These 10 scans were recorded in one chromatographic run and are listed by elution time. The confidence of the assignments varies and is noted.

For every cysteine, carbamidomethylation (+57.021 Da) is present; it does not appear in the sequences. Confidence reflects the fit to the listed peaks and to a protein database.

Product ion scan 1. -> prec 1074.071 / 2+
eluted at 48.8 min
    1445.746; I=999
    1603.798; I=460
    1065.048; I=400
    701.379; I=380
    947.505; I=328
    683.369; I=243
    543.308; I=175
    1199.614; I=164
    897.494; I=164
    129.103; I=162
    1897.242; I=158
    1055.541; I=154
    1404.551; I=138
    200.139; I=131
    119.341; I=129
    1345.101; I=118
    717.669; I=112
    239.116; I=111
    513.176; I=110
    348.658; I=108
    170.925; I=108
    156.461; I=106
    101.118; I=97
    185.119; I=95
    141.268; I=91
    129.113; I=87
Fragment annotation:
| m/z | ion |
|---|---|
| 947.51 | y9 |
| 1445.75 | y14 |
| 1603.80 | y16 |
| 200.14 | b2 |
| 543.31 | b5 |
| 701.38 | b7 |
| 1199.61 | b12 |
| 129.10 | y1-H2O |
| 683.37 | b7-H2O |
| 1065.05 | precursor-NH3++ |
Call: AKTEIGTPATTQPLETTSTAK selected as M+1 60%

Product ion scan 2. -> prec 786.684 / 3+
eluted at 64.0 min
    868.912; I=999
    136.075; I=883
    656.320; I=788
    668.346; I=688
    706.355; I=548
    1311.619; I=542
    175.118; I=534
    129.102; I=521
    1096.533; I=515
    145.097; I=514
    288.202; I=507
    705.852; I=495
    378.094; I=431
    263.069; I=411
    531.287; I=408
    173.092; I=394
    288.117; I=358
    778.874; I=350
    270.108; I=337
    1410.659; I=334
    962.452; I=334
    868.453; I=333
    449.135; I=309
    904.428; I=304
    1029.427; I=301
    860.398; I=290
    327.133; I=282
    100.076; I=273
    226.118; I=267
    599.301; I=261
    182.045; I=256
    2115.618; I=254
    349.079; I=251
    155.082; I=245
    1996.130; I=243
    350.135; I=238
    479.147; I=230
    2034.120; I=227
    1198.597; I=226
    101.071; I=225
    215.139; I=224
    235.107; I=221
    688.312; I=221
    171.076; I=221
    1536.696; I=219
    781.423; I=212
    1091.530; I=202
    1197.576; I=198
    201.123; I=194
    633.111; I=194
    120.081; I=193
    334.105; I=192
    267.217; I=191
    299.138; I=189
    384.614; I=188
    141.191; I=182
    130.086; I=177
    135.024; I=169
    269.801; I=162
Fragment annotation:
| m/z | ion |
|---|---|
| 175.12 | y1 |
| 288.20 | y2 |
| 531.29 | y4 |
| 668.35 | y5 |
| 781.42 | y6 |
| 868.45 | y7 |
| 1096.53 | y9 |
| 1197.58 | y10 |
| 599.30 | y10++ |
| 1311.62 | y11 |
| 656.32 | y11++ |
| 705.85 | y12++ |
| 868.91 | y14++ |
| 904.43 | y15++ |
| 173.09 | b2 |
| 288.12 | b3 |
| 778.87 | y13-NH3++ |
| 860.40 | y14-NH3++ |
| 155.08 | b2-H2O |
| 270.11 | b3-H2O |
| 145.10 | a2 |
| 201.12 | SL internal |
| 235.11 | AY internal |
| 263.07 | DM[Oxidation] internal |
| 299.14 | YY-CO internal |
| 327.13 | YY internal |
| 334.11 | M[Oxidation]DA internal |
| 350.14 | DAY internal |
| 378.09 | DM[Oxidation]D internal |
| 136.08 | immonium Y |
| 706.36 | y12++ isotope |
Call: ATDM[Oxidation]DAYYVNTNNSLHNELR selected as M+1 99%

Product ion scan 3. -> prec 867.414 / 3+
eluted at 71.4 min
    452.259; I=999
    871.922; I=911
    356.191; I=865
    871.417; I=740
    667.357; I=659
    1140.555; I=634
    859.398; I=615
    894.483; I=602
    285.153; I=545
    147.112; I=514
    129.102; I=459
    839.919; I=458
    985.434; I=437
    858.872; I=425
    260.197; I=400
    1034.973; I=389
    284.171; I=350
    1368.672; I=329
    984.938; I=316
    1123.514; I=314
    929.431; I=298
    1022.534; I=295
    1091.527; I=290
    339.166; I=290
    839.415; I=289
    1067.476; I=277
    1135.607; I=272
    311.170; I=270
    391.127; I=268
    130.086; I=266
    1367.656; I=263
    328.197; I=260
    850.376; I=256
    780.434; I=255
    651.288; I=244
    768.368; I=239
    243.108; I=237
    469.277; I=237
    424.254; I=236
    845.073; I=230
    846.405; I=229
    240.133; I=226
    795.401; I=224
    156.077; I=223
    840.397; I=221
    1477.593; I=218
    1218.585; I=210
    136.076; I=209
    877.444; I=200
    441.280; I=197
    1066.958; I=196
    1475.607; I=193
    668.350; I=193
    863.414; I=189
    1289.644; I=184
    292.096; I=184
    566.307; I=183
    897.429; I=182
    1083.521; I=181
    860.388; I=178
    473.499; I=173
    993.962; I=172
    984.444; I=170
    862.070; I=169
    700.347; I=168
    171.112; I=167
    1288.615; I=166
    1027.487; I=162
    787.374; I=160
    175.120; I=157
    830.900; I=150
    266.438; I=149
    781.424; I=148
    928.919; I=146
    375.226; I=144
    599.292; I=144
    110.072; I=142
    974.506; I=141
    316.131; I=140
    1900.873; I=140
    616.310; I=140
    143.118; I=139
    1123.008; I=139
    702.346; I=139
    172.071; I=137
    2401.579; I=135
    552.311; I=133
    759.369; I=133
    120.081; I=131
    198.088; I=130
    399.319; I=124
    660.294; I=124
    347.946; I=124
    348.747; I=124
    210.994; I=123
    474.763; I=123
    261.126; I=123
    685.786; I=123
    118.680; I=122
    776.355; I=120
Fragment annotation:
| m/z | ion |
|---|---|
| 147.11 | y1 |
| 284.17 | y2 |
| 452.26 | y4 |
| 566.31 | y5 |
| 667.36 | y6 |
| 780.43 | y7 |
| 894.48 | y8 |
| 1022.53 | y9 |
| 1135.61 | y10 |
| 787.37 | y14++ |
| 871.42 | y16++ |
| 928.92 | y17++ |
| 1123.01 | y20++ |
| 171.11 | b2 |
| 285.15 | b3 |
| 356.19 | b4 |
| 469.28 | b5 |
| 616.31 | b6 |
| 859.40 | b8 |
| 1027.49 | b10 |
| 129.10 | y1-H2O |
| 130.09 | y1-NH3 |
| 877.44 | y8-NH3 |
| 984.44 | y18-NH3++ |
| 339.17 | b4-NH3 |
| 552.31 | b6-CH4SO |
| 599.29 | b6-NH3 |
| 795.40 | b8-CH4SO |
| 143.12 | a2 |
| 328.20 | a4 |
| 441.28 | a5 |
| 243.11 | GNA internal |
| 391.13 | M[Oxidation]QD internal |
| 110.07 | immonium H |
| 871.92 | y16++ isotope |
| 984.94 | y18-NH3++ isotope |
| 985.43 | y18-NH3++ 2nd isotope |
| 1123.51 | y20++ isotope |
Call: LGNALM[Oxidation]QDPAMSGM[Dioxidation]LQNLTNPAHK 55%; or LGNALM[Oxidation]QDPAM[Dioxidation]SGMLQNLTNPAHK 35%

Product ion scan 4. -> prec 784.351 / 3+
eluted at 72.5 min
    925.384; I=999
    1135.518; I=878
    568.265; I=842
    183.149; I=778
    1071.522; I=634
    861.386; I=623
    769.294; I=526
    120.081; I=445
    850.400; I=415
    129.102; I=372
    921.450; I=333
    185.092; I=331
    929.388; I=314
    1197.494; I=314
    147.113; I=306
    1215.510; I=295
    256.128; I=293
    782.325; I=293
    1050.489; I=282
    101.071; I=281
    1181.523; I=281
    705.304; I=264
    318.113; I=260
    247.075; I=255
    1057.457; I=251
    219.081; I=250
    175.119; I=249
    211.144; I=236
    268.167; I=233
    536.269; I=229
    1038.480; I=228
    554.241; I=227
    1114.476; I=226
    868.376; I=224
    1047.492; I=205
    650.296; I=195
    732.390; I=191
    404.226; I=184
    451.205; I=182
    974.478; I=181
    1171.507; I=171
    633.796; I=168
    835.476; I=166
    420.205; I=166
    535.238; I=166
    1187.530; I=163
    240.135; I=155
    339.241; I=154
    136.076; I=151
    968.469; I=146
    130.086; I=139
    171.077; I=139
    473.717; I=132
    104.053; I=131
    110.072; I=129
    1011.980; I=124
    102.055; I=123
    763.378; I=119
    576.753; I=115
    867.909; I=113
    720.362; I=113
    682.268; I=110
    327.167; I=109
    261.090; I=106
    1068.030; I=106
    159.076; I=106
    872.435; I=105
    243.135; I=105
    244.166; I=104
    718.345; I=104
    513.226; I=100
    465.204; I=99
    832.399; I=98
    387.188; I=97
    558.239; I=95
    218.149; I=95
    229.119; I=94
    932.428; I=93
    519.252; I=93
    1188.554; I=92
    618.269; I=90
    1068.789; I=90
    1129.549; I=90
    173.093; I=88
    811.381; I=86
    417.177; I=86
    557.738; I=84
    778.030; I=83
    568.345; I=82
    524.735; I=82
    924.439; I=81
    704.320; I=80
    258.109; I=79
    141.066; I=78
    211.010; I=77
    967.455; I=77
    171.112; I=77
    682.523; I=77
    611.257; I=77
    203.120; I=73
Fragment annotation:
| m/z | ion |
|---|---|
| 175.12 | y1 |
| 420.21 | y3 |
| 535.24 | y4 |
| 682.27 | y5 |
| 769.29 | y6 |
| 868.38 | y7 |
| 925.38 | y8 |
| 1038.48 | y9 |
| 1135.52 | y10 |
| 568.27 | y10++ |
| 247.08 | b2 |
| 318.11 | b3 |
| 417.18 | b4 |
| 554.24 | b5 |
| 611.26 | b6 |
| 782.33 | b8 |
| 929.39 | b9 |
| 465.20 | b9++ |
| 1057.46 | b10 |
| 1114.48 | b11 |
| 557.74 | b11++ |
| 1215.51 | b12 |
| 618.27 | y5-CH4SO |
| 705.30 | y6-CH4SO |
| 974.48 | y9-CH4SO |
| 1071.52 | y10-CH4SO |
| 536.27 | y10-CH4SO++ |
| 861.39 | y16-H2O++ |
| 1197.49 | b12-H2O |
| 704.32 | b14-H2O++ |
| 219.08 | a2 |
| 1187.53 | a12 |
| 141.07 | GT-H2O internal |
| 159.08 | GT internal |
| 171.11 | AV internal |
| 183.15 | PI-CO internal |
| 211.14 | PI internal |
| 256.13 | GTP internal |
| 268.17 | PIG internal |
| 101.07 | immonium Q |
| 104.05 | immonium M |
| 110.07 | immonium H |
| 120.08 | immonium F |
| 558.24 | b11++ isotope |
Call: DMAVHGGNFQGTPIGVSM[Oxidation]DNMR selected as M+1 98%

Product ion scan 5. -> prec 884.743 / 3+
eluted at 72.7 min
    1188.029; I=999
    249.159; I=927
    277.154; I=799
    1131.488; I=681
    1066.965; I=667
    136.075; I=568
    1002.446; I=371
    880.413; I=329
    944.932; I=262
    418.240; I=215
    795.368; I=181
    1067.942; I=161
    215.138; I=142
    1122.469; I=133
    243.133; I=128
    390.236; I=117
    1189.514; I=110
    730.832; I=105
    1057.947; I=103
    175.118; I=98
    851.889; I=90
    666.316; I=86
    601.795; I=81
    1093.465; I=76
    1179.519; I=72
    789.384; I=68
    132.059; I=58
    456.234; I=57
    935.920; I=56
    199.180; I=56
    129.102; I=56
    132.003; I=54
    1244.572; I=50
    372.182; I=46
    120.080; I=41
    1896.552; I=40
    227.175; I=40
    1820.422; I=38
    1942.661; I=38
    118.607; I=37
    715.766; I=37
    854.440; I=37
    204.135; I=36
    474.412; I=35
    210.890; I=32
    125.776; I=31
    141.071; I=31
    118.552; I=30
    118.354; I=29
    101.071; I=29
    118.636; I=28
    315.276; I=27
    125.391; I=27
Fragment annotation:
| m/z | ion |
|---|---|
| 175.12 | y1 |
| 418.24 | y4 |
| 789.38 | y8 |
| 601.80 | y11++ |
| 666.32 | y12++ |
| 730.83 | y13++ |
| 880.41 | y16++ |
| 944.93 | y17++ |
| 1002.45 | y18++ |
| 1066.97 | y19++ |
| 1131.49 | y20++ |
| 1188.03 | y21++ |
| 1244.57 | y22++ |
| 277.15 | b2 |
| 390.24 | b3 |
| 935.92 | y17-H2O++ |
| 1179.52 | y21-NH3++ |
| 249.16 | a2 |
| 199.18 | LL-CO internal |
| 215.14 | LE-CO internal |
| 227.18 | LL internal |
| 243.13 | LE internal |
| 101.07 | immonium Q |
| 136.08 | immonium Y |
Call: YLLEEDEGIEEERQEANADVSGR selected as M+1 99%

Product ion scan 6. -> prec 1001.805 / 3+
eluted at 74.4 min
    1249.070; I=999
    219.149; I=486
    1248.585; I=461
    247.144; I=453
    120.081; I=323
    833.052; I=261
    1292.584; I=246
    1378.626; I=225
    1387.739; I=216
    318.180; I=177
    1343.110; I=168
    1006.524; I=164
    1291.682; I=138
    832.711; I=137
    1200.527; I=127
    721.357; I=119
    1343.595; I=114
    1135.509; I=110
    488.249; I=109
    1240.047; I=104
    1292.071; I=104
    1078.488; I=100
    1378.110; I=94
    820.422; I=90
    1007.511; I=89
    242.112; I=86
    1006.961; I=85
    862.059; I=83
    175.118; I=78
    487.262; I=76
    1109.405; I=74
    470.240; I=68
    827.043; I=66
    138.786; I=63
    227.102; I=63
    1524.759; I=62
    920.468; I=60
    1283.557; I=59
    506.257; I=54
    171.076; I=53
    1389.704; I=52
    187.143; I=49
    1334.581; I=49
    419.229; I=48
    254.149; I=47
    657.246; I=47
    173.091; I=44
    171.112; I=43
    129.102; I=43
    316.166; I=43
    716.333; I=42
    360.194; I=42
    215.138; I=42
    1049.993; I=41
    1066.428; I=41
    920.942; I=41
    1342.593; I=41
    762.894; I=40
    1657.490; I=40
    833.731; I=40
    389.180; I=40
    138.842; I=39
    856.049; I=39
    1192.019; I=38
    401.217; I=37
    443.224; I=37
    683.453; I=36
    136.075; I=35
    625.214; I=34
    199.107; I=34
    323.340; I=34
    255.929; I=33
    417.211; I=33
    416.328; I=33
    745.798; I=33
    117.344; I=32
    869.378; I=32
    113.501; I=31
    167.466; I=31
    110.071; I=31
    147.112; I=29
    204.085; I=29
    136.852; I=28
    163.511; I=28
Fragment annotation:
| m/z | ion |
|---|---|
| 175.12 | y1 |
| 487.26 | y4 |
| 721.36 | y6 |
| 820.42 | y7 |
| 1006.52 | y9 |
| 1387.74 | y13 |
| 1524.76 | y14 |
| 762.89 | y14++ |
| 920.47 | y17++ |
| 1049.99 | y20++ |
| 1078.49 | y21++ |
| 1135.51 | y22++ |
| 1248.59 | y24++ |
| 1292.07 | y25++ |
| 1342.59 | y26++ |
| 1378.11 | y27++ |
| 247.14 | b2 |
| 318.18 | b3 |
| 419.23 | b4 |
| 506.26 | b5 |
| 470.24 | y4-NH3 |
| 1240.05 | y24-NH3++ |
| 1283.56 | y25-NH3++ |
| 401.22 | b4-H2O |
| 488.25 | b5-H2O |
| 1249.07 | b25-H2O++ |
| 1292.58 | b26-H2O++ |
| 219.15 | a2 |
| 171.11 | VA internal |
| 173.09 | AT internal |
| 199.11 | PE-CO internal |
| 227.10 | PE internal |
| 110.07 | immonium H |
| 120.08 | immonium F |
Call: FVATSPENGSGDAEDHPANVSVVSFSPQR selected as M+2 80%; or FVATSPEN[Deamidated]GSGDAEDHPANVSVVSFSPQR selected as M+1 20%

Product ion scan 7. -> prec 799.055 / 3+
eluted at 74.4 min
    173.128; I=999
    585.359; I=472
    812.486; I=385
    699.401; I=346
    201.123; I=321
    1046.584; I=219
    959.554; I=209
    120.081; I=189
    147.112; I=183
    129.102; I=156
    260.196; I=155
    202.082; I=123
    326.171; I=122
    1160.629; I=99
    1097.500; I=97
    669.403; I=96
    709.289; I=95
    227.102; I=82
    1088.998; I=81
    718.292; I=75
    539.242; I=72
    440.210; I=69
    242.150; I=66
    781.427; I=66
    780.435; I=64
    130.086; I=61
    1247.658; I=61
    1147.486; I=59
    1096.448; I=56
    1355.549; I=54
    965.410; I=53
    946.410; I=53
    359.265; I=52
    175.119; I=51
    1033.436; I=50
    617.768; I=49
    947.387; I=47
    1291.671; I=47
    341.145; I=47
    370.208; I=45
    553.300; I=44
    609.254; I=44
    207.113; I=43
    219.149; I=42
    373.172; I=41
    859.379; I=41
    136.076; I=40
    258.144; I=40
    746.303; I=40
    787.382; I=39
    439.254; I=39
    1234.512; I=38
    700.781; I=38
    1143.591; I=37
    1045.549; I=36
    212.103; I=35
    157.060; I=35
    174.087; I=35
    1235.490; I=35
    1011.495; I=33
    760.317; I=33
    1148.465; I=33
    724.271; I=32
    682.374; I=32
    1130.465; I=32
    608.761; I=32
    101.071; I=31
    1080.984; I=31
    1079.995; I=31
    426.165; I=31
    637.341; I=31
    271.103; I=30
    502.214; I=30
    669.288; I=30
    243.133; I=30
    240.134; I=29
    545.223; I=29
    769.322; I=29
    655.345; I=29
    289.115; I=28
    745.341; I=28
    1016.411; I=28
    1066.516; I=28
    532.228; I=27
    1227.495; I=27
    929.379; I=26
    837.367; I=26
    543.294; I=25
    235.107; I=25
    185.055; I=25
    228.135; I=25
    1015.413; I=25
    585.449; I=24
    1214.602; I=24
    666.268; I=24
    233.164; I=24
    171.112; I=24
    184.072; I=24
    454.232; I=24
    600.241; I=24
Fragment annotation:
| m/z | ion |
|---|---|
| 147.11 | y1 |
| 260.20 | y2 |
| 359.27 | y3 |
| 585.36 | y5 |
| 699.40 | y6 |
| 812.49 | y7 |
| 959.55 | y8 |
| 1046.58 | y9 |
| 1160.63 | y10 |
| 1247.66 | y11 |
| 1011.50 | y18++ |
| 201.12 | b2 |
| 258.14 | b3 |
| 373.17 | b4 |
| 502.21 | b5 |
| 745.34 | b7 |
| 859.38 | b8 |
| 946.41 | b9 |
| 1033.44 | b10 |
| 1147.49 | b11 |
| 1234.51 | b12 |
| 617.77 | b12++ |
| 718.29 | b14++ |
| 129.10 | y1-H2O |
| 130.09 | y1-NH3 |
| 682.37 | y6-NH3 |
| 1143.59 | y10-NH3 |
| 1089.00 | y20-NH3++ |
| 240.13 | b3-H2O |
| 929.38 | b9-NH3 |
| 1016.41 | b10-NH3 |
| 1130.47 | b11-NH3 |
| 608.76 | b12-H2O++ |
| 609.25 | b12-NH3++ |
| 666.27 | b13-NH3++ |
| 709.29 | b14-H2O++ |
| 173.13 | a2 |
| 171.11 | LG internal |
| 174.09 | NS-CO internal |
| 184.07 | NS-H2O internal |
| 202.08 | NS internal |
| 207.11 | SF-CO internal |
| 212.10 | NP internal |
| 227.10 | PE internal |
| 228.14 | LN internal |
| 235.11 | SF internal |
| 271.10 | NSS-H2O internal |
| 289.12 | NSS internal |
| 326.17 | PEV internal |
| 341.15 | NPE internal |
| 439.25 | PEVI internal |
| 440.21 | NPEV internal |
| 454.23 | LNPE internal |
| 120.08 | immonium F |
Call: SLGDEKDNSSNSNSFLNPEVIK selected as M+1 99%

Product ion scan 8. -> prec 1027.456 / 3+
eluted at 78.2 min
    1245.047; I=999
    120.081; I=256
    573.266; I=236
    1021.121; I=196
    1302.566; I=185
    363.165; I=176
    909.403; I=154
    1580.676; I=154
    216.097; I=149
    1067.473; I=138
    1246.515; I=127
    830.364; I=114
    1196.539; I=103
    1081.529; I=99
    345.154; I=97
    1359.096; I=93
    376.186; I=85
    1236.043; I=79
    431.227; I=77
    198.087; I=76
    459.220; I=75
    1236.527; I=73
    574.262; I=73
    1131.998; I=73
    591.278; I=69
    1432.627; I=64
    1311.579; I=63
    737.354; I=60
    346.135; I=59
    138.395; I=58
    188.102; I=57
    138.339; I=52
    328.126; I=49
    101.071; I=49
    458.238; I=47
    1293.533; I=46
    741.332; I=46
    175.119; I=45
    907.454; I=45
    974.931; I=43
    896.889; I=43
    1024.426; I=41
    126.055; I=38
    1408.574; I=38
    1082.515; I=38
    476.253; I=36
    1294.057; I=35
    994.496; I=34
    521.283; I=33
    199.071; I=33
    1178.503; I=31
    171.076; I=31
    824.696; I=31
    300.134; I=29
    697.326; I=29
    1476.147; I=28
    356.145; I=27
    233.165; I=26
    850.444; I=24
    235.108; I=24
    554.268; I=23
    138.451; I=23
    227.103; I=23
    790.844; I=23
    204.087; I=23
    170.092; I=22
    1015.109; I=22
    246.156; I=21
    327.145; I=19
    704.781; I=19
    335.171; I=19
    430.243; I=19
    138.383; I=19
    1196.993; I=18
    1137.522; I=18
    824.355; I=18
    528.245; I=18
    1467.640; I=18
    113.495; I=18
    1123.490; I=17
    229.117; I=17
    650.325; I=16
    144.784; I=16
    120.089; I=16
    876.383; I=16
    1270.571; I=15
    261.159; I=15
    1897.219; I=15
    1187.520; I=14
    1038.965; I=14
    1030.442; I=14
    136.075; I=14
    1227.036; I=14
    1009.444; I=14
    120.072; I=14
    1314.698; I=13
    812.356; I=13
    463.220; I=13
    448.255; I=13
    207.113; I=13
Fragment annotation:
| m/z | ion |
|---|---|
| 175.12 | y1 |
| 246.16 | y2 |
| 521.28 | y4 |
| 650.33 | y5 |
| 737.35 | y6 |
| 850.44 | y7 |
| 907.45 | y8 |
| 994.50 | y9 |
| 1081.53 | y10 |
| 1196.54 | y11 |
| 1311.58 | y12 |
| 1580.68 | y15 |
| 790.84 | y15++ |
| 896.89 | y17++ |
| 974.93 | y18++ |
| 1038.97 | y19++ |
| 1067.47 | y20++ |
| 1132.00 | y21++ |
| 1245.05 | y23++ |
| 1302.57 | y24++ |
| 1359.10 | y25++ |
| 1432.63 | y26++ |
| 1476.15 | y27++ |
| 216.10 | b2 |
| 363.17 | b3 |
| 476.25 | b4 |
| 591.28 | b5 |
| 1030.44 | y19-NH3++ |
| 1123.49 | y21-NH3++ |
| 1187.52 | y22-H2O++ |
| 1236.04 | y23-H2O++ |
| 1236.53 | y23-NH3++ |
| 1294.06 | y24-NH3++ |
| 1467.64 | y27-NH3++ |
| 198.09 | b2-H2O |
| 199.07 | b2-NH3 |
| 345.15 | b3-H2O |
| 346.14 | b3-NH3 |
| 458.24 | b4-H2O |
| 459.22 | b4-NH3 |
| 573.27 | b5-H2O |
| 1270.57 | b11-NH3 |
| 741.33 | b13-H2O++ |
| 876.38 | b16-NH3++ |
| 101.07 | a1 |
| 188.10 | a2 |
| 335.17 | a3 |
| 448.26 | a4 |
| 1021.12 | precursor-H2O+++ |
| 207.11 | SF-CO internal |
| 227.10 | PE internal |
| 229.12 | LD internal |
| 233.17 | FL-CO internal |
| 235.11 | SF internal |
| 261.16 | FL internal |
| 356.15 | PEE internal |
| 376.19 | FLD internal |
| 463.22 | SFLD internal |
| 697.33 | PEEGQR internal |
| 120.08 | immonium F |
Call: QSFLDPEEGQRPDGPDDDSSGLSEQFAR selected as M+1 99%

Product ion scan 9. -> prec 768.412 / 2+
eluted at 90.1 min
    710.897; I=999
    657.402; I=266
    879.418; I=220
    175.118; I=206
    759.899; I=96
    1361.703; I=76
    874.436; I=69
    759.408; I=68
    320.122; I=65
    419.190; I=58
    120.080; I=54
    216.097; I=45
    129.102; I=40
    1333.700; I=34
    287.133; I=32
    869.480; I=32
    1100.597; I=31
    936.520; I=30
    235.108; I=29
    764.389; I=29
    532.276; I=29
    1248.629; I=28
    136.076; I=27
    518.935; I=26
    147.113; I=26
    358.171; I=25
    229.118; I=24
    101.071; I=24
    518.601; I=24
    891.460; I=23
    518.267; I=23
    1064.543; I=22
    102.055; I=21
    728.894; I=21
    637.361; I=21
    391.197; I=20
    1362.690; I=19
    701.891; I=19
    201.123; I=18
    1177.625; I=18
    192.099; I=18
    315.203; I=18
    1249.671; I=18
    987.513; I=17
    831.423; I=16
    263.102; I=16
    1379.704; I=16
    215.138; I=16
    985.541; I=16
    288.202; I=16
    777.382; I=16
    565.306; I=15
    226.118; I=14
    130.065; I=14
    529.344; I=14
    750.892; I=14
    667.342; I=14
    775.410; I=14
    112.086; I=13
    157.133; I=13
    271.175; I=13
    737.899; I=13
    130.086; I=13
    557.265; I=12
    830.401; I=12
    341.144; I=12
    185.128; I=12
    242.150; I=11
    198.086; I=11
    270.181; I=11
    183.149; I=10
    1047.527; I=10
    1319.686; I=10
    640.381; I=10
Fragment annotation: nothing assigned
Call: unassigned

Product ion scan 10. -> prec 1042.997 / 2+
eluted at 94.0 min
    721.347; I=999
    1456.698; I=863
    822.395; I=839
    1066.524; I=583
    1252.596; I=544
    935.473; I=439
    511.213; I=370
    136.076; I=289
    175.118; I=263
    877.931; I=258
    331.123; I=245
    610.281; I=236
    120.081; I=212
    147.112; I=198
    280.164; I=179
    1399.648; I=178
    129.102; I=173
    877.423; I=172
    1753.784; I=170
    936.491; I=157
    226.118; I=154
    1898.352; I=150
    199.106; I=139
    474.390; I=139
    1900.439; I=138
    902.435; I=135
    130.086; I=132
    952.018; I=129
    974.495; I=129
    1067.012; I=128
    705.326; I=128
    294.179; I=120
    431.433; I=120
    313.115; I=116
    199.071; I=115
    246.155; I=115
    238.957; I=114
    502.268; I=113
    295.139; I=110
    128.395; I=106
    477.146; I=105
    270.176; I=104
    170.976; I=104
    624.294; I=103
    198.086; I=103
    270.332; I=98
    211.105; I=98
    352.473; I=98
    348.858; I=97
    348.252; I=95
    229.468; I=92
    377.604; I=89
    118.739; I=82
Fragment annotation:
| m/z | ion |
|---|---|
| 147.11 | y1 |
| 294.18 | y2 |
| 624.29 | y5 |
| 721.35 | y6 |
| 822.40 | y7 |
| 935.47 | y8 |
| 1066.52 | y9 |
| 1252.60 | y10 |
| 1399.65 | y11 |
| 1456.70 | y12 |
| 877.42 | y15++ |
| 331.12 | b3 |
| 129.10 | y1-H2O |
| 130.09 | y1-NH3 |
| 199.07 | b2-H2O |
| 313.12 | b3-H2O |
| 511.21 | b5-H2O |
| 610.28 | b6-H2O |
| 199.11 | PT internal |
| 120.08 | immonium F |
| 877.93 | y15++ isotope |
Call: DTNPTVGFWMITPSNEFK selected as M+1 99%

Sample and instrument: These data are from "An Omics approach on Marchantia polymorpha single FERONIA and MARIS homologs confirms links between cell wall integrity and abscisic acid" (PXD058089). Sample source (organism): Marchantia polymorpha. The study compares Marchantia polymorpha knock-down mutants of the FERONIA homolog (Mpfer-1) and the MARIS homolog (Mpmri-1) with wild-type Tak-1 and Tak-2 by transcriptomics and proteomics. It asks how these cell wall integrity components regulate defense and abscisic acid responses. Digestion enzyme: trypsin. The instrument in this experiment was Q Exactive Plus; ions were fragmented by HCD.